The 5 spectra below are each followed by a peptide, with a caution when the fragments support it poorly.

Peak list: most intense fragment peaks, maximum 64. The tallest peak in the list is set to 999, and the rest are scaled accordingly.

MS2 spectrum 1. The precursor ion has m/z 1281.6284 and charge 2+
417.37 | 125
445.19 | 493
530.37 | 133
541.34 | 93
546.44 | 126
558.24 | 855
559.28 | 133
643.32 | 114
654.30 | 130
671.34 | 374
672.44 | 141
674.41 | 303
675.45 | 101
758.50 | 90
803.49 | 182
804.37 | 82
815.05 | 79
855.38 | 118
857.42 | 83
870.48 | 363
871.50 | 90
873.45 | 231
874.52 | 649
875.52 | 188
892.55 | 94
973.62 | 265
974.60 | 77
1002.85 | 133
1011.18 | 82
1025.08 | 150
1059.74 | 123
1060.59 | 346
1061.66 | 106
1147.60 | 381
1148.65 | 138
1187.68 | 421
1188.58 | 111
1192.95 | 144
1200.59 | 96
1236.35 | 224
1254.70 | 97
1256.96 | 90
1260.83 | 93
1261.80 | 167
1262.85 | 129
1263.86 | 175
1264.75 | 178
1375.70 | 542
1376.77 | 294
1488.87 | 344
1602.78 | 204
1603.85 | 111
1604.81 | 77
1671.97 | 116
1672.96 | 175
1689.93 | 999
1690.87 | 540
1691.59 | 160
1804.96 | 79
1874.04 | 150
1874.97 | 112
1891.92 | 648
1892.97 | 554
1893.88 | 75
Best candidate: [Carbamidomethyl]-C[Carbamidomethyl]LNLISDSNINNSSVAEKEEIR [75%]; else something unlisted [25%]
Observed mass: 2561.242 Da
Annotated peaks: y(3) = 417.37; y(4) = 546.44; y(5) = 674.41; y(6) = 803.49; y(7) = 874.52; y(8) = 973.62; y(9) = 1060.59; y(10) = 1147.60; y(11) = 1261.80; y(12) = 1375.70; y(13) = 1488.87; y(14) = 1602.78; y(15) = 1689.93; y(16) = 1804.96; y(17) = 1891.92; y(19) 2+ = 1059.74; b(3) = 445.19; b(4) = 558.24; b(5) = 671.34; b(6) = 758.50; b(7) = 873.45; b(10) = 1187.68; y(7)-NH3 = 857.42; b(4)-NH3 = 541.34; b(5)-NH3 = 654.30; b(7)-H2O = 855.38; a(4) = 530.37; a(5) = 643.32; b(4) iso1 = 559.28; b(5) iso1 = 672.44; y(5) iso1 = 675.45; y(6) iso1 = 804.37; y(7) iso1 = 875.52; y(8) iso1 = 974.60; y(9) iso1 = 1061.66; y(10) iso1 = 1148.65; b(10) iso1 = 1188.58; y(11) iso1 = 1262.85; y(12) iso1 = 1376.77; y(14) iso1 = 1603.85; y(15) iso1 = 1690.87; y(17) iso1 = 1892.97

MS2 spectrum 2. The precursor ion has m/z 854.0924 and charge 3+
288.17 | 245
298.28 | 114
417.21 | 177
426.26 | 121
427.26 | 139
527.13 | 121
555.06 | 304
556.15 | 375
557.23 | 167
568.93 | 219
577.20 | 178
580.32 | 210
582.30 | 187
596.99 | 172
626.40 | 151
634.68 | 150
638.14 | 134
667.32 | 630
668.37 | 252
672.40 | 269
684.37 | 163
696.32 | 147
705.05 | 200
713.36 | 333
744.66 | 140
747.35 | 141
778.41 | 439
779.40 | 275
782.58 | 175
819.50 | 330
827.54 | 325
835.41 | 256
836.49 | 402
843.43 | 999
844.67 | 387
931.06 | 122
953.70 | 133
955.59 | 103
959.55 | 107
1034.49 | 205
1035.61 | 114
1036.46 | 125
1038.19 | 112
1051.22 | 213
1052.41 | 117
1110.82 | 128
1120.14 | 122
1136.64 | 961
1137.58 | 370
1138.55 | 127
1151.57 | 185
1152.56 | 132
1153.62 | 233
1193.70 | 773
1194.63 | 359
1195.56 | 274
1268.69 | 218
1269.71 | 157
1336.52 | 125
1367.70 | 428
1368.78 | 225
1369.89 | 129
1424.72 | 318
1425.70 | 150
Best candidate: TPVPSTLM[Oxidation]PGGVDVGPSVE[Carbamidomethyl]SYELR [85%]; else something unlisted [15%]
Modifications: oxidation on M8 and carbamidomethylation on E19; Matched intensity: 49%; Bond coverage: 13 of 23; Taxon: Saccharomyces cerevisiae; Observed mass: 2559.255 Da
Annotated peaks: y(2) = 288.17; y(3) = 417.21; y(4) = 580.32; y(5) = 667.32; y(6) 2+ = 427.26; y(9) = 1136.64; y(14) 2+ = 782.58; b(3) = 298.28; b(7) = 696.32; b(8) = 843.43; b(12) = 1153.62; b(12) 2+ = 577.20; b(13) = 1268.69; b(13) 2+ = 634.68; b(14) = 1367.70; b(14) 2+ = 684.37; b(15) = 1424.72; y(6)-H2O = 835.41; b(11)-H2O = 1036.46; b(23) 2+ or y(10) = 1193.70; y(5) iso1 = 668.37; y(9) iso1 = 1137.58; b(13) iso1 = 1269.71; b(14) iso1 = 1368.78; b(15) iso1 = 1425.70

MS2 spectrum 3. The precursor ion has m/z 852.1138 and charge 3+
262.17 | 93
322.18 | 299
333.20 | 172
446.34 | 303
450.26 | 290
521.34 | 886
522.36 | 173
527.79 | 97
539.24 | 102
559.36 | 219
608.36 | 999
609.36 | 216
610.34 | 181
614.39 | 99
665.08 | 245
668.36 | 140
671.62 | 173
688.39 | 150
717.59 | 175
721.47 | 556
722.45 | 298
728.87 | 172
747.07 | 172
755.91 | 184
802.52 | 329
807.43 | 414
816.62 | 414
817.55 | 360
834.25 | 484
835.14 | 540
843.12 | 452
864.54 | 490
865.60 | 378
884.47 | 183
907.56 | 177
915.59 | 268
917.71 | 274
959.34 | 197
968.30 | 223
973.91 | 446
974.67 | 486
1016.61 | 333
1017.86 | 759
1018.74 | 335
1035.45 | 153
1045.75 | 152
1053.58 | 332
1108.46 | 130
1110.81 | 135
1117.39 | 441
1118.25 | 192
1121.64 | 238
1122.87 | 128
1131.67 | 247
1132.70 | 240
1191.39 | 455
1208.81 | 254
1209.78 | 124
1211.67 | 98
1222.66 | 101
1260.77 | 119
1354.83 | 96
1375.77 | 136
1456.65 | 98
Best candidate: [Carbamidomethyl]-GEHISAIVPGQSISGTLELSAQFR [20%]; else GEH[Carbamidomethyl]ISAIVPGQSISGTLELSAQFR [10%]; else GE[Carbamidomethyl]HISAIVPGQSISGTLELSAQFR [5%]; else something unlisted [65%]
The peaks do not settle the modification site.
Observed mass: 2553.320 Da
Annotated peaks (first sequence): y(2) = 322.18; y(3) = 450.26; y(4) = 521.34; y(5) = 608.36; y(6) = 721.47; y(10) = 1121.64; y(11) = 1208.81; b(8) = 864.54; b(14) 2+ = 717.59; b(18) 2+ = 917.71; b(19) 2+ = 973.91; b(20) 2+ = 1017.86; b(22) 2+ = 1117.39; y(23)-H2O 2+ = 1211.67; b(13)-H2O 2+ = 665.08; y(4) iso1 = 522.36; y(5) iso1 = 609.36; y(6) iso1 = 722.45; y(11) iso1 = 1209.78

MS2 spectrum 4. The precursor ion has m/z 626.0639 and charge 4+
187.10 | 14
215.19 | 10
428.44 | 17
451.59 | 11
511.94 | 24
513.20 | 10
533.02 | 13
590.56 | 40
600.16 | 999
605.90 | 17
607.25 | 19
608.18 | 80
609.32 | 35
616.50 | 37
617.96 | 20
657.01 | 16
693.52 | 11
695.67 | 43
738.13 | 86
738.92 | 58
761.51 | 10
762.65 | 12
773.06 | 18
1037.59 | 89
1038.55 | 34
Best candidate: LAGADPVLGVEM[Carbamidomethyl]ASTGEVATFGHSK [20%]; else LAGADPVLGVE[Carbamidomethyl]MASTGEVATFGHSK [5%]; else something unlisted [75%]
The peaks do not settle the modification site.
Observed mass: 2500.226 Da
Annotated peaks (first sequence): b(11) 2+ = 511.94; y(20) 2+ or b(21) 2+ = 1037.59

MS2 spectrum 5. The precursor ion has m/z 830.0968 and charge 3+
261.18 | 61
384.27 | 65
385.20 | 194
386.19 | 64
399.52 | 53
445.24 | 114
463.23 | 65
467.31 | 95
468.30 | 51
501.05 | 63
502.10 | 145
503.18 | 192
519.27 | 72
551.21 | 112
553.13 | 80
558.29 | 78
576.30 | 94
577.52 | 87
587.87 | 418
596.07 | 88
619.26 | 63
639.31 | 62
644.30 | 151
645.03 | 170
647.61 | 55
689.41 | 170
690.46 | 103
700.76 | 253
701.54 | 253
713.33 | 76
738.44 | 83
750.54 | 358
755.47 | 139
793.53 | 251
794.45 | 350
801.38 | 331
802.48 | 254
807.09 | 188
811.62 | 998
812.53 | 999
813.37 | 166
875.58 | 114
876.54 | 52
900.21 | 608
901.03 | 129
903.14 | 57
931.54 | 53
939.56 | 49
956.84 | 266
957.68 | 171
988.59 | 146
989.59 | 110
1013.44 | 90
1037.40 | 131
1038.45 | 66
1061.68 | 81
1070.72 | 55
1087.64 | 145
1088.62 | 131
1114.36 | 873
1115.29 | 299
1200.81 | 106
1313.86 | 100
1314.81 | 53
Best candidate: FISDLLWLVLIHPENFTC[Carbamidomethyl]NR picked at isotope +1 [40%]; else FISDLLWLVLIHPENFTC[Carbamidomethyl]N[Deamidated]R [30%]; else FISDLLWLVLIHPEN[Deamidated]FTC[Carbamidomethyl]NR [5%]; else something unlisted [25%]
Observed mass: 2487.269 Da (M+1 peak)
Annotated peaks (first sequence): y(6) = 811.62; y(8) = 1037.40; y(8) 2+ = 519.27; y(9) 2+ = 587.87; y(10) 2+ = 644.30; y(11) 2+ = 700.76; y(12) 2+ = 750.54; y(13) 2+ = 807.09; y(14) 2+ = 900.21; y(15) 2+ = 956.84; y(16) 2+ = 1013.44; y(17) 2+ = 1070.72; y(18) 2+ = 1114.36; b(2) = 261.18; b(4) = 463.23; b(5) = 576.30; b(6) = 689.41; b(7) = 875.58; b(8) = 988.59; b(9) = 1087.64; b(10) = 1200.81; b(11) = 1313.86; y(17)-H2O 2+ = 1061.68; b(4)-H2O = 445.24; b(5)-H2O = 558.29; b(7) iso1 = 876.54; b(8) iso1 = 989.59; y(8) iso1 = 1038.45; b(11) iso1 = 1314.81

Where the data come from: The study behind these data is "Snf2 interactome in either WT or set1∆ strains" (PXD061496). The sample was prepared from Saccharomyces cerevisiae. Protein digestion was performed with trypsin. The instrument used was Orbitrap Fusion. The fragment scans are low resolution (about ±0.5 m/z).